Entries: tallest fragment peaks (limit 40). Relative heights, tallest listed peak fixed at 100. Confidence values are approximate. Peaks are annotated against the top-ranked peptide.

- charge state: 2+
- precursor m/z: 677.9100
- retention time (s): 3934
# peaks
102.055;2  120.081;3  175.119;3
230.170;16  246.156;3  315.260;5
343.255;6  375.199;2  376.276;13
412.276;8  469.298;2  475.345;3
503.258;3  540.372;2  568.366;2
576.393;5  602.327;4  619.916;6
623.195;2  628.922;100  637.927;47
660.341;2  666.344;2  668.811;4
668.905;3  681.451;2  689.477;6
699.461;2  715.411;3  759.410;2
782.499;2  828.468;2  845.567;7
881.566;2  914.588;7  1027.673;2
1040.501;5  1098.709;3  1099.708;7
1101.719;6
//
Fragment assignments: {"230.170": "tag ion", "315.260": "a1", "343.255": "b1", "376.276": "y1", "412.276": "b2-H3PO4", "469.298": "b3-H3PO4", "475.345": "y2", "568.366": "b4-H3PO4", "576.393": "y3", "628.922": "prec-H3PO4++", "666.344": "b4", "668.905": "prec-H2O++", "681.451": "b5-H3PO4", "689.477": "y4", "782.499": "b6-H3PO4", "845.567": "y6", "881.566": "b7-H3PO4", "914.588": "y7-H3PO4"}
Candidate: [+229.1629]-LS[+79.9663]GVLTVK[+229.1629] [confident]
Modifications: a TMT 6/10/11-plex tag on the N-terminus, phosphorylation on S2 and a TMT 6/10/11-plex tag on K8
Molecular formula: C53[13C]8H110N11[15N]2O18P
Error: +1.2 ppm
Intensity explained: 62%
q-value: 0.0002
Neutral mass: 1353.805 Da
Residues whose order the peaks leave open: G3-V4

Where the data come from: Derived from Mus musculus. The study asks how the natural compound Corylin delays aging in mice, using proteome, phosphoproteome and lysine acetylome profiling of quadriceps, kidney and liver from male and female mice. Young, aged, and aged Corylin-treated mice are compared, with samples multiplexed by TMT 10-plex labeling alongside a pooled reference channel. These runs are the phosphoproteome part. The digesting enzyme was trypsin. The mass spectrometer used for acquisition was Orbitrap Fusion Lumos.